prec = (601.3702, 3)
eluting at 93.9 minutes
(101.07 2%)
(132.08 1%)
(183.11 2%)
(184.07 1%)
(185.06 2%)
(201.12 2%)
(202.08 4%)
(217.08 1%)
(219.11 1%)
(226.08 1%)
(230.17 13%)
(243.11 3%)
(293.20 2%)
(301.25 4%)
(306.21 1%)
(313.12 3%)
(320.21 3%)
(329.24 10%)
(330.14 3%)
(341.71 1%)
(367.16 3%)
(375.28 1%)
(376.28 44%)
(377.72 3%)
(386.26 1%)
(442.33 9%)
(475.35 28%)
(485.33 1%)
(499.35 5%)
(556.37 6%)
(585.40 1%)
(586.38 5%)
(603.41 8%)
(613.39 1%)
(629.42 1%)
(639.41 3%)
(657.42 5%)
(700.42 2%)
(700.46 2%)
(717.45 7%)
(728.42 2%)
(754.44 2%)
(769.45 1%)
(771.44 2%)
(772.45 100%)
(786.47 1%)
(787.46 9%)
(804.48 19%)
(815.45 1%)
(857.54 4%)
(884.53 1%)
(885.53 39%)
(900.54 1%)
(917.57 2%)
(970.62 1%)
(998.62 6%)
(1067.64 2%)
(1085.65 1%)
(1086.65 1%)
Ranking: {"[TMT6plex]-VLGGTDLISNQVK[TMT6plex]": "99%"}
Chemical formula: C74[13C]8H142N18[15N]2O24
Precursor error: +9.6 ppm
Bonds covered: 12 of 12
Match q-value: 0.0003
Taxon: Desulfitobacterium hafniense
Observed mass: 1801.089 Da
Termini: one end was not made by the enzyme
Order not fixed by the main ion series: none
Labelled peaks: b6 at 772.45, y1 at 376.28, b7 at 885.53, y2 at 475.35, y5 at 804.48, tag ion at 230.17, b1 at 329.24, b2 at 442.33, y5-NH3 at 787.46, y3 at 603.41, y4 at 717.45, b8 at 998.62, b4 at 556.37, b3 at 499.35, y3-NH3 at 586.38, b5 at 657.42, a7 at 857.54, int SN at 202.08, a1 at 301.25, b5-H2O at 639.41, int SNQ at 330.14, int NQ at 243.11, int IS-H2O at 183.11, y4-NH3 at 700.42, int IS at 201.12, b6-H2O at 754.44, b9-H2O at 1067.64, y6 at 917.57, imm Q at 101.07, y6-NH3 at 900.54, b9 isotope at 1086.65, a5 at 629.42, a8 at 970.62, b9 at 1085.65, y5-H2O at 786.47, int SN-H2O at 184.07, int TD at 217.08, y3-H2O at 585.40

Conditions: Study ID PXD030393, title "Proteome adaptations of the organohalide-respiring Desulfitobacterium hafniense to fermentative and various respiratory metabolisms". Sample from Desulfitobacterium hafniense DCB-2. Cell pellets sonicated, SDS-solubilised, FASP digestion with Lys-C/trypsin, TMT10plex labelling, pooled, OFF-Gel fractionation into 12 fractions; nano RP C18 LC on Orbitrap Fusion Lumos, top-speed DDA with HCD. Experimental condition: strain: DCB-2; material: cells; extract: OFF-Gel peptide fraction; fraction: 04. The protein sample was treated with trypsin for digestion. Spectra from Orbitrap Fusion Lumos, fragmentation method HCD.